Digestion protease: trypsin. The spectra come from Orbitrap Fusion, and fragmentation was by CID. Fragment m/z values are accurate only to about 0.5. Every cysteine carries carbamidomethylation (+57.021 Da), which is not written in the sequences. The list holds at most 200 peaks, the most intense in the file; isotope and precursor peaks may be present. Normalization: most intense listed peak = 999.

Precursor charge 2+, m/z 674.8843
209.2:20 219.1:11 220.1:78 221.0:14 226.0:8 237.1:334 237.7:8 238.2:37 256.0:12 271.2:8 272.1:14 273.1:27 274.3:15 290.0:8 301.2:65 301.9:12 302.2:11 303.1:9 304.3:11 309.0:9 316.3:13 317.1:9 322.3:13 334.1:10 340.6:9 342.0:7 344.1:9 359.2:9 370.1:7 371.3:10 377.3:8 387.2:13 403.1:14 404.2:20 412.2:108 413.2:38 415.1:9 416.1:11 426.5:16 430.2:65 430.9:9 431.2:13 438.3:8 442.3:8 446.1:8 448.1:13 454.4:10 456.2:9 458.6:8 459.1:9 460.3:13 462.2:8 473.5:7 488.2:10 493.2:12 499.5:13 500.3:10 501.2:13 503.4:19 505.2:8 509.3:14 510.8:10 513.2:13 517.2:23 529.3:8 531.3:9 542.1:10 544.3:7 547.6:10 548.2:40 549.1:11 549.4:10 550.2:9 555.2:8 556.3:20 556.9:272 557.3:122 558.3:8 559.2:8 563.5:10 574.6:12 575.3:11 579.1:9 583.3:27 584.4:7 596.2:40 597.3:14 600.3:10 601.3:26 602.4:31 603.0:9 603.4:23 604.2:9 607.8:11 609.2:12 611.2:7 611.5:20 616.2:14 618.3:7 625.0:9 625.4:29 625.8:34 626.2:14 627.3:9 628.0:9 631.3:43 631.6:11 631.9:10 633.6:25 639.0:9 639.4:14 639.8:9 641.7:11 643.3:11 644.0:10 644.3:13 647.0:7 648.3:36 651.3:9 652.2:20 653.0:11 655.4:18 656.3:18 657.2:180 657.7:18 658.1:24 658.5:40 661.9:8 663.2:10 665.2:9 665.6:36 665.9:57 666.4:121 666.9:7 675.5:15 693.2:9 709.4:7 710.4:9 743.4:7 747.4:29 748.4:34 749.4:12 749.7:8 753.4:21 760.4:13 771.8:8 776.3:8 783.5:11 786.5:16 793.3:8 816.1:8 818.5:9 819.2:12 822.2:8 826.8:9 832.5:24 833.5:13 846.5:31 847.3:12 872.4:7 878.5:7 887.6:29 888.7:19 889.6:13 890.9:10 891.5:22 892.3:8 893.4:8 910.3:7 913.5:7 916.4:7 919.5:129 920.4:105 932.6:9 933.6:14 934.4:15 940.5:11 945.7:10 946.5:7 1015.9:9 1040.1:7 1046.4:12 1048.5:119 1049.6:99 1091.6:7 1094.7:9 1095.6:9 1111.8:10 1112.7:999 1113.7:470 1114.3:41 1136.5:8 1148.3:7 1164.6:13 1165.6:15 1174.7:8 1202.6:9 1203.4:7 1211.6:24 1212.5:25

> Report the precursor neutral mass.
1347.754 Da = 2 × (m/z − 1.00728).

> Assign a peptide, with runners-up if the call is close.
VHPQTLAVVQTR
Confidence: firm

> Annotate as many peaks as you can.
404.2 y3, 602.4 y5, 887.6 y8, 1112.7 y10, 556.9 y10²⁺, 625.4 y11²⁺, 237.1 b2, 747.4 b7, 846.5 b8, 658.5 b6-H2O, 209.2 a2, 665.9 precursor-H2O²⁺, 888.7 y8 M+1, 1113.7 y10 M+1

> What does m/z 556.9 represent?
m/z 556.9 represents y10²⁺, namely the last 10 residues (PQTLAVVQTR), charge 2+.